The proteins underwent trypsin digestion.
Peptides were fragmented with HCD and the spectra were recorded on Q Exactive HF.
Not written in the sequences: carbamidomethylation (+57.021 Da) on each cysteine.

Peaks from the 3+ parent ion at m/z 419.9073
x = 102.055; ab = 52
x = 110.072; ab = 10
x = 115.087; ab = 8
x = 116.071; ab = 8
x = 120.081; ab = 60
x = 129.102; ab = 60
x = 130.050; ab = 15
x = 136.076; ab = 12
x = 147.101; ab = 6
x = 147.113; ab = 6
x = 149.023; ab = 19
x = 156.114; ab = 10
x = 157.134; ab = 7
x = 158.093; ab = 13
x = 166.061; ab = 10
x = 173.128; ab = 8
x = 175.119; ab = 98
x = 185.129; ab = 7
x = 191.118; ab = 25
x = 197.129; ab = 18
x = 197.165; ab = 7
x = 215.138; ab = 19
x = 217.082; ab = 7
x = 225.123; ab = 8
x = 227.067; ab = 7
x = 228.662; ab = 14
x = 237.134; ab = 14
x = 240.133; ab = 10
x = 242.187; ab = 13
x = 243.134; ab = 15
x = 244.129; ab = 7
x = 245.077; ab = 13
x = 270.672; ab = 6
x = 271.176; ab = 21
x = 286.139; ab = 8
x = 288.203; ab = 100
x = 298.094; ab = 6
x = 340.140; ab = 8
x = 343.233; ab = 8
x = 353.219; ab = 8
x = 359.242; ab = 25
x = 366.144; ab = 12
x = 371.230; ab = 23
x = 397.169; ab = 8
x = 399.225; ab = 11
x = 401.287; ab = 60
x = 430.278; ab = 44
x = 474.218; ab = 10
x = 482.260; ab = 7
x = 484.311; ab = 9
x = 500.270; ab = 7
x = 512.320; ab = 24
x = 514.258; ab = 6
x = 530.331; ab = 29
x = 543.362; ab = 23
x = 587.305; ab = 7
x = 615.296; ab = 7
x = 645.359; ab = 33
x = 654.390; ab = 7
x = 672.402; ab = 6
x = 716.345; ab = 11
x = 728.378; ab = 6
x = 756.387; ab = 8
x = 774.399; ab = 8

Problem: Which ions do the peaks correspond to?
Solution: 175.12 is y1 +R; 288.20 is y2 +L; 401.29 is y3 +I; 530.33 is y4 +E; 645.36 is y5 +D; 774.40 is y6 +E; 242.19 is b2 +LK; 371.23 is b3 +E; 484.31 is b4 +I; 728.38 is b6 +ED; 158.09 is y1-17; 271.18 is y2-17; 512.32 is y4-18; 756.39 is y6-18; 353.22 is b3-18; 343.23 is a3; 215.14 is internal EI-28; 217.08 is internal ED-28; 225.12 is internal EI-18; 227.07 is internal ED-18; 243.13 is internal EI; 245.08 is internal ED; 500.27 is internal KEIE; 102.06 is Imm-E

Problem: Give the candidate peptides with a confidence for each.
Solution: LKEIEDEILR
Certainty: 99%
Could also be: none

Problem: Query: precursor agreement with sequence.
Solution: Error +1.9 ppm vs. calculated m/z 419.9065.

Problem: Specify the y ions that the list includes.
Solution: y1, y2, y3, y4, y5 and y6.